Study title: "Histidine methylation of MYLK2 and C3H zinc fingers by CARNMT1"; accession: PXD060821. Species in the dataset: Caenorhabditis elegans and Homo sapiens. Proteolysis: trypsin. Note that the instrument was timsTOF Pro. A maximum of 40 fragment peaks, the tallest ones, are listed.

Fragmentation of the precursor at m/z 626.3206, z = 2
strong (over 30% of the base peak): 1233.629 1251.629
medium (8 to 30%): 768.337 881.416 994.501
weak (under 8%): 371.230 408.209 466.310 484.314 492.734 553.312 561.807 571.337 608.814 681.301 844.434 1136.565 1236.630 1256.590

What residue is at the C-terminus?
K, lysine.

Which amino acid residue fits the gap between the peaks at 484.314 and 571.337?
The gap is 87.023, which matches serine (S), residue mass 87.032.

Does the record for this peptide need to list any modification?
No modifications to list.

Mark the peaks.
- y4+, 408.209
- y7+, 681.301
- y8+, 768.337
- y9+, 881.416
- y10+, 994.501
- y11++, 561.807
- b3+, 371.230
- b4+, 484.314
- b5+, 571.337
- b8+, 844.434
- b4-H2O+, 466.310

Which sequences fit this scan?
EKLLSGSESSSK (0.99)

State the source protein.
Protein FAM133B (FAM133B, Q5BKY9, Homo sapiens), residues 78 to 89.

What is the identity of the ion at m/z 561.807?
The identity of the m/z 561.807 peak is y11++: the last 11 residues (KLLSGSESSSK), charge 2+.

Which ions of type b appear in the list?
b3, b4, b5 and b8.